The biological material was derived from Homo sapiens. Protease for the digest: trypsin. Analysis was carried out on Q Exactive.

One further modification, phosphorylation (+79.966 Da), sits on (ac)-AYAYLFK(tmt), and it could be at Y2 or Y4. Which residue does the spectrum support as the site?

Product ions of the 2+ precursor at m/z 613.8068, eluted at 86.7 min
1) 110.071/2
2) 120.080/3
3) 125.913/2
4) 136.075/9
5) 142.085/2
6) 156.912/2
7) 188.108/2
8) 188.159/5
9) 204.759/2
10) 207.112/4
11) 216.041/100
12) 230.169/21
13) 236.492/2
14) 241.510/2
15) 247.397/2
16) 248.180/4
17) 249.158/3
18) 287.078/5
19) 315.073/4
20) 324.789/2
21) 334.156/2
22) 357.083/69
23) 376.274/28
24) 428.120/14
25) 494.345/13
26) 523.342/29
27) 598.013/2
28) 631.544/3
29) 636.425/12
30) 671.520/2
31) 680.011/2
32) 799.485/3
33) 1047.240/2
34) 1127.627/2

Y2 bears the modification, and the peptide is (ac)-AY(ph)AYLFK(tmt). The fragment evidence, b(2) at 357.083, b(3) at 428.120 and y(4) at 799.485, agrees with Y2 but not with Y4.

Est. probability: 99%
Marked peaks: 120.08 is imm(F) | 136.08 is imm(Y) | 216.04 is imm(Y(ph)) | 230.17 is intact tag | 287.08 is int(Y(ph)A-CO) | 315.07 is int(Y(ph)A) | 357.08 is b(2) | 376.27 is y(1) | 428.12 is b(3) | 523.34 is y(2) | 636.43 is y(3) | 799.49 is y(4)